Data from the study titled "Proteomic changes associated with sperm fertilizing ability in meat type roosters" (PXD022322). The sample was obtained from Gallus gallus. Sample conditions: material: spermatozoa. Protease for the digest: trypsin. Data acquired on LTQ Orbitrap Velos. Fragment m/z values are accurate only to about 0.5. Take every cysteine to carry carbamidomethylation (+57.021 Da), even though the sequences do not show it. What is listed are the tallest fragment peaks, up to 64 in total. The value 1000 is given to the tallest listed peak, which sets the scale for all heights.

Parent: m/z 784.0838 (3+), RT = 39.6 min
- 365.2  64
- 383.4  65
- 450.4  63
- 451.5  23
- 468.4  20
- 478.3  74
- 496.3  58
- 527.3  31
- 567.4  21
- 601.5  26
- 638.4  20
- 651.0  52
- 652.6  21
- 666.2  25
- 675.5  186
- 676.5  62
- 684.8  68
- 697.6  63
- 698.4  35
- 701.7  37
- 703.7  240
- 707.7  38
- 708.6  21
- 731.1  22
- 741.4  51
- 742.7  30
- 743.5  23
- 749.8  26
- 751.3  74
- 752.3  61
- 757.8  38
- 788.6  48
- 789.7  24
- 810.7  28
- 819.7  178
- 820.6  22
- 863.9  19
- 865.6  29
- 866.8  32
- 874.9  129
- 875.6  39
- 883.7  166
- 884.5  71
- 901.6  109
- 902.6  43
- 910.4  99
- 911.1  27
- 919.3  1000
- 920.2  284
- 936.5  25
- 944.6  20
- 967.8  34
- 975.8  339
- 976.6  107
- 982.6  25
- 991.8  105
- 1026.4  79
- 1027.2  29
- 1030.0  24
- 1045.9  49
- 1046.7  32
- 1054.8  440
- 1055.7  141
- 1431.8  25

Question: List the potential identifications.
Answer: ELGTIAQVHAENGELISQNAKK
Match probability: 0.99

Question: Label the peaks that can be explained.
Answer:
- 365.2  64 [n/a]
- 383.4  65 [n/a]
- 450.4  63 [n/a]
- 451.5  23 [n/a]
- 468.4  20 [n/a]
- 478.3  74 [n/a]
- 496.3  58 [b5-18]
- 527.3  31 [n/a]
- 567.4  21 [n/a]
- 601.5  26 [y11^2]
- 638.4  20 [n/a]
- 651.0  52 [n/a]
- 652.6  21 [n/a]
- 666.2  25 [n/a]
- 675.5  186 [y6]
- 676.5  62 [y6+i]
- 684.8  68 [n/a]
- 697.6  63 [n/a]
- 698.4  35 [n/a]
- 701.7  37 [y13^2]
- 703.7  240 [y20^3]
- 707.7  38 [n/a]
- 708.6  21 [n/a]
- 731.1  22 [n/a]
- 741.4  51 [n/a]
- 742.7  30 [n/a]
- 743.5  23 [n/a]
- 749.8  26 [n/a]
- 751.3  74 [n/a]
- 752.3  61 [n/a]
- 757.8  38 [n/a]
- 788.6  48 [y7]
- 789.7  24 [y7+i]
- 810.7  28 [n/a]
- 819.7  178 [y15^2]
- 820.6  22 [n/a]
- 863.9  19 [n/a]
- 865.6  29 [n/a]
- 866.8  32 [n/a]
- 874.9  129 [y16-18^2 or y16-17^2]
- 875.6  39 [n/a]
- 883.7  166 [y16^2]
- 884.5  71 [n/a]
- 901.6  109 [y8]
- 902.6  43 [y8+i]
- 910.4  99 [y17-18^2 or y17-17^2]
- 911.1  27 [n/a]
- 919.3  1000 [y17^2]
- 920.2  284 [n/a]
- 936.5  25 [n/a]
- 944.6  20 [n/a]
- 967.8  34 [n/a]
- 975.8  339 [y18^2]
- 976.6  107 [n/a]
- 982.6  25 [n/a]
- 991.8  105 [n/a]
- 1026.4  79 [n/a]
- 1027.2  29 [n/a]
- 1030.0  24 [n/a]
- 1045.9  49 [n/a]
- 1046.7  32 [n/a]
- 1054.8  440 [y20^2]
- 1055.7  141 [n/a]
- 1431.8  25 [n/a]

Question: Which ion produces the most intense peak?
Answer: m/z 919.3 represents y17^2, namely the last 17 residues (AQVHAENGELISQNAKK), charge 2+.

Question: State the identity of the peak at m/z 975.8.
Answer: m/z 975.8 corresponds to y18^2, i.e. the last 18 residues (IAQVHAENGELISQNAKK), charge 2+.